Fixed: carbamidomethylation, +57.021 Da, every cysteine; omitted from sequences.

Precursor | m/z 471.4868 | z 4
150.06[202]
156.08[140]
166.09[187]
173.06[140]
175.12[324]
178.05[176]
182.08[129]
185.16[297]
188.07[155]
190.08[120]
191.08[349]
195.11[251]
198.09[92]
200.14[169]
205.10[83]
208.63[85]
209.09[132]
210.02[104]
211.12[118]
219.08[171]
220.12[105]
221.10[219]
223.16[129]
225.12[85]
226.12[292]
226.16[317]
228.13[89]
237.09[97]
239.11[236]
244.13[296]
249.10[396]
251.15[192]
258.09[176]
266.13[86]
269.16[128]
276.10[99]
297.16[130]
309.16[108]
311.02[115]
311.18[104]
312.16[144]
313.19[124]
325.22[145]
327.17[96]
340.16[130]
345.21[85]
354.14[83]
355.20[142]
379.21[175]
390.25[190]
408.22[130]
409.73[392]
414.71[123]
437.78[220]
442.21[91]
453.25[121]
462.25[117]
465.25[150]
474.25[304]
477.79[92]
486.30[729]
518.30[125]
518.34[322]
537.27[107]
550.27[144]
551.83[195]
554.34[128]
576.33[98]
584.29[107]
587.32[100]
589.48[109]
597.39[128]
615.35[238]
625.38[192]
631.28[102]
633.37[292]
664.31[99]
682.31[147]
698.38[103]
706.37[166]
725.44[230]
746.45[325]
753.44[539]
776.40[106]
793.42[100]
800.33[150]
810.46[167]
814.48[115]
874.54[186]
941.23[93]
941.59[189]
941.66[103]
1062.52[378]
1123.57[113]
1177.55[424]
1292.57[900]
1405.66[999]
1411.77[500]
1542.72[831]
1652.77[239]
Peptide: VLQHIDDDEERSTAVR, firm, 99%
Modifications: none | Elemental formula: C77H127N25O30 | Precursor mass error: +0.0 ppm | Intensity explained: 27% | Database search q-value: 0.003 | Taxon: Caenorhabditis elegans
Peak identities: 1405.66 y12, 1292.57 y11, 1542.72 y13, 1177.55 y10, 409.73 y7++, 1062.52 y9, 175.12 y1, 474.25 y8++, 185.16 a2, 1652.77 y14-H2O, 379.21 internal LQH, 465.25 y8-H2O++, 345.21 y6++

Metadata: The biological source of the sample is Caenorhabditis elegans. Conditions of this sample: strain: syp-4::ha(ie29); gfp::cosa-1(meIs8); genotype: HA-tagged SYP-4, GFP-tagged COSA-1; material: meiotic nuclei from germline; time: young adult (48 hours after L1); medium: peptone-enriched nematode growth medium with E. coli OP50; treatment: bait: anti-HA antibody (SYP-4::HA); extract: anti-HA immunoprecipitation, in-gel digestion. Enzyme used for proteolysis: chymotrypsin.